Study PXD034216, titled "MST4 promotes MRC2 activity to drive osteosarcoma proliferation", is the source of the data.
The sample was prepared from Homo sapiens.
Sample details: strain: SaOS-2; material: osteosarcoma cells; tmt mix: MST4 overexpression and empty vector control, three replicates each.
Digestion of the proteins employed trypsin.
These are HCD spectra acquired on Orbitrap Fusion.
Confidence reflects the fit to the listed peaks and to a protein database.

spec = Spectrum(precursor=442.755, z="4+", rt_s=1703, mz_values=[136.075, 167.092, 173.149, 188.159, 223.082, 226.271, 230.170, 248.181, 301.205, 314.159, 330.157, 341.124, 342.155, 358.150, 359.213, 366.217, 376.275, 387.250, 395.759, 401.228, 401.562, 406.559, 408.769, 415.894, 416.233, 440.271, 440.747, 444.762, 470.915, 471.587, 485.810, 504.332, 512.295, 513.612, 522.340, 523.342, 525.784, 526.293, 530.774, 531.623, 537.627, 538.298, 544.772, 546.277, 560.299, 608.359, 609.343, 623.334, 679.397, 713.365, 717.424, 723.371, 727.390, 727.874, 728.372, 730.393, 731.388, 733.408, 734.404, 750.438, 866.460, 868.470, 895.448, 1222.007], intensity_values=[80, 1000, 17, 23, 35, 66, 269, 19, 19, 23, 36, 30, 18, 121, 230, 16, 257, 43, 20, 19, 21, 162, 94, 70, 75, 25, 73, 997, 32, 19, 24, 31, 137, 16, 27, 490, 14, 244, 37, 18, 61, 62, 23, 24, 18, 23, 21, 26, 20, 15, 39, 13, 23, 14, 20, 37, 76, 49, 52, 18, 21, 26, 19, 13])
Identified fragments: 376.275 = y1 +K(tmt); 523.342 = y2 +F; 717.424 = y3 +H(cam); 359.213 = y3 2+; 440.747 = y4 2+ +Y; 734.404 = y7 2+ +DK(tmt)D; 301.205 = b1 +(tmt)-A; 416.233 = b2 +D; 387.250 = b3 2+ +K(tmt); 444.762 = b4 2+ +D; 526.293 = b5 2+ +Y; 623.334 = b6 2+ +H(cam); 415.894 = b6 3+; 314.159 = internal H(cam)F-CO; 330.157 = internal YH(cam)-CO; 342.155 = internal H(cam)F; 358.150 = internal YH(cam); 136.075 = immonium Y; 230.170 = cleaved tag
Shortlist:
1) (tmt)-ADK(tmt)DYH(cam)FK(tmt)	fairly high, 90%
Molecular formula: C73[13C]12H129N16[15N]3O21; Explained intensity: 56%; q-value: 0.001; Taxon: Homo sapiens